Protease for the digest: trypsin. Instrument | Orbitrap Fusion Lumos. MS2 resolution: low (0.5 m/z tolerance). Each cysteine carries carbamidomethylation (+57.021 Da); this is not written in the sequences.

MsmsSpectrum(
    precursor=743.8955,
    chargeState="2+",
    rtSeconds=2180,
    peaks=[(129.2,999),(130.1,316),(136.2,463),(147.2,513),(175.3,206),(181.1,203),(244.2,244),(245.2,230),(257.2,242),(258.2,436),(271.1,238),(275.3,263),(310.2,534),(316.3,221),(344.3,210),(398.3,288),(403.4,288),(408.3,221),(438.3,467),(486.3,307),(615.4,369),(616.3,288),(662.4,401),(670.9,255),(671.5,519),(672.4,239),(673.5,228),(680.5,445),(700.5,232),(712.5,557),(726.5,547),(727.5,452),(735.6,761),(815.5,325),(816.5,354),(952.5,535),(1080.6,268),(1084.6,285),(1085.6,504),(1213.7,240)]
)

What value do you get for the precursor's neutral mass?
A neutral mass of 1485.776 Da follows from (m/z − 1.00728) × 2.

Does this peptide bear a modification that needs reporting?
No, none.

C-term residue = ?
K, that is, lysine.

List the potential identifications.
TRLDEISPGDKQK
Confidence in the match: 0.99

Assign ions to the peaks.
129.2 y1-H2O, 147.2 y1, 257.2 y2-H2O, 258.2 b2, 275.3 y2, 403.4 y3, 408.3 b7 2+, 486.3 b4, 615.4 b5 or y11 2+, 670.9 b12 2+, 672.4 y6, 700.5 a6, 815.5 b7, 952.5 b9-NH3, 1084.6 b10

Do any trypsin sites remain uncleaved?
The number of missed sites is 2: after R2 and K11.

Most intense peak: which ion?
The ion at m/z 129.2 is y1-H2O, corresponding to the last residue (K), charge 1+ after loss of water.